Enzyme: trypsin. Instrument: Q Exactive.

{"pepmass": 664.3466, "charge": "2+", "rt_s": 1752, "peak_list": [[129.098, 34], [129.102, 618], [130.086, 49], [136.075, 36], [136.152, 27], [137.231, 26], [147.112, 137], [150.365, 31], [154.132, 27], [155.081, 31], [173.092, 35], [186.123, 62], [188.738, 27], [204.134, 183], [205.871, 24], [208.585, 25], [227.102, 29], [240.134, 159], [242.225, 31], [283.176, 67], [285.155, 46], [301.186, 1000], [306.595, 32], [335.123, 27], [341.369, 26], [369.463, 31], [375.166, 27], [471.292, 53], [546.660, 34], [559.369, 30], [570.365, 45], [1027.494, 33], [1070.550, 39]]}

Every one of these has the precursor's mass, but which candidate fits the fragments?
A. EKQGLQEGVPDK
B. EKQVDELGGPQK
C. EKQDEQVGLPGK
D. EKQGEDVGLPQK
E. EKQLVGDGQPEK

Option C: EKQDEQVGLPGK.

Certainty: confident, 99%
Labelled peaks:
* 301.186 = y3
* 129.102 = y1-18
* 204.134 = y2
* 240.134 = b2-18
* 147.112 = y1
* 283.176 = y3-18
* 186.123 = y2-18
* 471.292 = y5
* 130.086 = y1-17
* 285.155 = internal QVG
* 570.365 = y6
* 1070.550 = y10
* 1027.494 = b9
* 155.081 = internal PG